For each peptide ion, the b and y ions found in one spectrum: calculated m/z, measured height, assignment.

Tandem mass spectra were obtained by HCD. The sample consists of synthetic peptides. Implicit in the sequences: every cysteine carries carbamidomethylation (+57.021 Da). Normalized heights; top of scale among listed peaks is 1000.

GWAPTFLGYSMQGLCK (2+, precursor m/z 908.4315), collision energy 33
147.1128  134 <y1>
244.1080  764 <b2>
307.1435  487 <y2>
315.1452  151 <b3>
420.2275  103 <y3>
477.2490  518 <y4>
605.3076  185 <y5>
736.3480  224 <y6>
823.3801  390 <y7>
986.4434  247 <y8>
1043.4648  1000 <y9>
1156.5490  503 <y10>
1303.6173  298 <y11>
1404.6650  159 <y12>
1501.7178  262 <y13>

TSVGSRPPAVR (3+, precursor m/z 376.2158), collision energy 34
175.1190  657 <y1>
189.0870  108 <b2>
270.1686  204 <y5(2+)>
420.2459  1000 <y8(2+)>
442.2773  186 <y4>
469.7802  519 <y9(2+)>
513.2961  308 <y10(2+)>
539.3300  836 <y5>

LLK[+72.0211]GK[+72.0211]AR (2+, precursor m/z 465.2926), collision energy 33
175.1190  352 <y1>
227.1754  76 <b2>
246.1561  36 <y2>
252.1505  18 <y4(2+)>
352.2085  169 <y5(2+)>
408.7505  80 <y6(2+)>
427.2915  39 <b3>
446.2722  45 <y3>
503.2936  729 <y4>
703.4097  1000 <y5>
816.4938  232 <y6>

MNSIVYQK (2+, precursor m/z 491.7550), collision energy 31
147.1128  875 <y1>
246.0907  770 <b2>
275.1714  425 <y2>
333.1227  258 <b3>
438.2347  908 <y3>
446.2068  30 <b4>
537.3031  1000 <y4>
545.2752  47 <b5>
650.3872  299 <y5>
708.3385  7 <b6>
737.4192  943 <y6>
851.4622  667 <y7>

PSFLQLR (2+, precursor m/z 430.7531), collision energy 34
175.1190  160 <y1>
185.0921  134 <b2>
288.2030  95 <y2>
332.1605  31 <b3>
416.2616  111 <y3>
445.2445  5 <b4>
529.3456  230 <y4>
573.3031  4 <b5>
676.4141  444 <y5>
686.3872  3 <b6>
763.4461  1000 <y6>

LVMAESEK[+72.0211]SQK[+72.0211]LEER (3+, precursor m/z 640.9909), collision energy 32
175.1190  534 <y1>
213.1598  990 <b2>
273.6477  6 <y4(2+)>
304.1616  577 <y2>
344.2002  231 <b3>
373.7058  76 <y5(2+)>
415.2374  197 <b4>
433.2041  742 <y3>
437.7351  38 <y6(2+)>
480.7390  18 <b8(2+)>
481.2511  44 <y7(2+)>
546.2882  1000 <y4>
581.3091  143 <y8(2+)>
588.2842  8 <b10(2+)>
631.3120  91 <b6>
688.3423  26 <b11(2+)>
689.3464  28 <y10(2+)>
746.4043  845 <y5>
753.8677  2 <y11(2+)>
760.3546  111 <b7>
789.3863  67 <y12(2+)>
854.9066  23 <y13(2+)>
874.4629  406 <y6>
960.4706  108 <b8>
961.4949  975 <y7>
1047.5027  25 <b9>
1161.6110  270 <y8>
1175.5613  4 <b10>
1290.6536  36 <y9>
1377.6857  67 <y10>
1506.7281  9 <y11>
1577.7654  41 <y12>

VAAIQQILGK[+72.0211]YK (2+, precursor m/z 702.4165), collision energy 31
147.1128  398 <y1>
171.1128  679 <b2>
242.1499  1000 <b3>
310.1761  393 <y2>
355.2340  230 <b4>
483.2926  50 <b5>
510.2922  260 <y3>
525.3031  13 <y8(2+)>
567.3137  520 <y4>
611.3511  29 <b6>
629.3637  19 <b11(2+)>
680.3978  492 <y5>
724.4352  91 <b7>
793.4818  367 <y6>
837.5193  6 <b8>
921.5404  269 <y7>
1049.5990  307 <y8>
1162.6830  86 <y9>
1233.7201  115 <y10>
1304.7572  29 <y11>